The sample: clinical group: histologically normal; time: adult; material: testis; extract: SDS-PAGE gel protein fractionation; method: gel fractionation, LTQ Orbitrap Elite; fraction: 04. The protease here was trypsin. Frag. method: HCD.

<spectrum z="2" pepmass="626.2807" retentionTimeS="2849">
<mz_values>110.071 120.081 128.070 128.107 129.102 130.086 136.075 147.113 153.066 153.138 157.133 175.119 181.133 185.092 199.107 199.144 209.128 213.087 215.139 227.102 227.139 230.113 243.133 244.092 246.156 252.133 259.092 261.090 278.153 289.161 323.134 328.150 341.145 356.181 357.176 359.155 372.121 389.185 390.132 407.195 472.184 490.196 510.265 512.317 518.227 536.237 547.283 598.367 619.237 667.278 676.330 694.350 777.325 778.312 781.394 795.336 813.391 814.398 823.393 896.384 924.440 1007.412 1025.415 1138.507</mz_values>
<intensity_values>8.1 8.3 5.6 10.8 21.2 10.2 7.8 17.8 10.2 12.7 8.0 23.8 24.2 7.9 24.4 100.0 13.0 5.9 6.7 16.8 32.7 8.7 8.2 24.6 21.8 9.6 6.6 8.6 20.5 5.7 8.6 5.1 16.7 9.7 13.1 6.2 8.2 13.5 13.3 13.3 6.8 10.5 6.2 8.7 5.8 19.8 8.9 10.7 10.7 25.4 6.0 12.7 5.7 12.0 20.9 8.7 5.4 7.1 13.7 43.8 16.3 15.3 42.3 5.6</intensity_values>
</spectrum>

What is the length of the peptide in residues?
Length: 10 residues.

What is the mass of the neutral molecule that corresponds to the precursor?
1250.547 Da = 2 × (m/z − 1.00728).

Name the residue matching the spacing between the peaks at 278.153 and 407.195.
Gap 129.042: glutamate (E), residue mass 129.043.

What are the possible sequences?
(+42.01)-ALETQMEEMK
Confidence: 99%

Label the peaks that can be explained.
129.102 -> y1-H2O | 130.086 -> y1-NH3 | 147.113 -> y1 | 199.144 -> a2 | 209.128 -> b2-H2O | 215.139 -> internal-LE-CO | 227.139 -> b2 | 230.113 -> internal-TQ | 243.133 -> internal-LE | 259.092 -> internal-EE | 261.090 -> internal-ME | 278.153 -> y2 | 341.145 -> internal-ETQ-H2O | 356.181 -> b3 | 359.155 -> internal-ETQ | 372.121 -> internal-MEE-H2O | 389.185 -> y3-H2O | 390.132 -> internal-MEE | 407.195 -> y3 | 490.196 -> internal-ETQM | 518.227 -> y4-H2O | 536.237 -> y4 | 667.278 -> y5 | 777.325 -> y6-H2O | 778.312 -> y6-NH3 | 795.336 -> y6 | 896.384 -> y7 | 1007.412 -> y8-H2O | 1138.507 -> y9